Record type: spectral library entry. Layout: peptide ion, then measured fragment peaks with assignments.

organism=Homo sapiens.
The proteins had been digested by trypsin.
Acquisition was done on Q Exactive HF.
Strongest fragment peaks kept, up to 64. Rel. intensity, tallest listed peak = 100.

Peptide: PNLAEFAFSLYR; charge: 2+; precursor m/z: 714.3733
147.112 3
157.133 2 internal-LA-CO
158.093 4 y1-NH3
159.092 3
167.081 11
169.097 2
173.128 7 internal-SL-CO
175.118 15 y1
183.112 2 internal-SL-H2O
184.108 15 a2
185.129 6 internal-LA
185.164 2
199.180 4
200.140 8 internal-NL-CO
201.086 3 internal-AE
201.122 5 internal-SL
210.150 7
212.103 100 b2
219.111 2 internal-FA
227.174 5
228.133 7 internal-NL
228.158 2
233.163 3
237.122 3
265.117 4
277.116 2 internal-EF
280.167 10
281.160 2
297.193 4 a3
299.171 2 internal-NLA
307.177 3 b3-H2O
308.155 3 b3-NH3
321.158 6 y2-NH3
323.132 3
325.187 29 b3
337.211 3
338.177 2 y2
351.206 10
368.231 4 a4
379.194 3 b4-NH3
396.224 7 b4
434.236 3 y3-NH3
525.270 4 b5
538.304 9 y4
539.293 3
580.406 2
685.362 15 y5
701.328 3
756.408 22 y6
903.475 35 y7
904.467 18
905.484 3
1001.598 4
1014.514 5 y8-H2O
1032.513 39 y8
1034.541 4
1102.543 3
1103.532 44 y9
1104.554 25
1105.536 6
1216.638 23 y10
1330.660 11 y11
1331.692 10
1341.611 2
ID confidence: confident

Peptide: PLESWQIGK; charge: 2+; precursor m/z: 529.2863
141.102 3
143.118 11 internal-IG-CO
147.112 14 y1
155.118 3
159.092 19 imm(W)
170.061 12
171.113 4 internal-IG
175.120 12
183.149 100 a2
186.125 6
187.071 4
199.180 5
200.140 9
201.122 4
204.113 5
204.134 34 y2
210.150 5
211.144 36 b2
213.161 6
215.138 4 internal-LE-CO
227.178 7
228.136 4
233.128 6
243.132 6 internal-LE
274.120 6
282.150 3
286.113 4
290.144 4
295.120 4
298.119 4
307.153 3
315.146 17 internal-WQ
317.216 22 y3
326.246 7
330.165 4 internal-LES
340.188 11 b3
367.141 4
385.152 11
402.176 12 internal-SWQ
407.233 8
414.211 5
418.202 4
420.183 6
427.213 4 b4
427.270 3
428.248 9 y4-NH3
433.179 3
445.271 10 y4
460.199 4
478.261 3
513.207 6
531.225 10
543.362 6
626.288 5
631.348 8 y5
642.423 6
644.297 5
718.378 16 y6
719.392 6
741.359 4 b6
828.501 5
829.398 5
847.425 26 y7
960.510 17 y8
ID confidence: confident

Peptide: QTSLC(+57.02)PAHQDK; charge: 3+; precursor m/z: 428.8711
140.071 4
141.102 1
147.067 2
147.113 5 y1
149.045 22
167.055 8
173.128 4
185.091 2
201.123 2
208.952 2
210.330 2
210.356 1
212.102 1 b2-H2O
213.071 1
225.043 5
251.150 2
262.140 2 y2
264.133 2 y4^2
266.125 2
281.125 1
306.157 2
324.984 4
329.125 2
341.018 41
343.001 2
348.180 5 y6^2
359.025 100
372.184 3 y3-H2O
373.172 2 y3-NH3
384.221 1
390.199 2 y3
412.218 2 b4-H2O
419.187 1 y7-H2O^2
419.685 3 y7-NH3^2
481.239 1
527.254 5 y4
549.242 2
598.295 4 y5
695.348 8 y6
855.375 1 y7
ID confidence: confident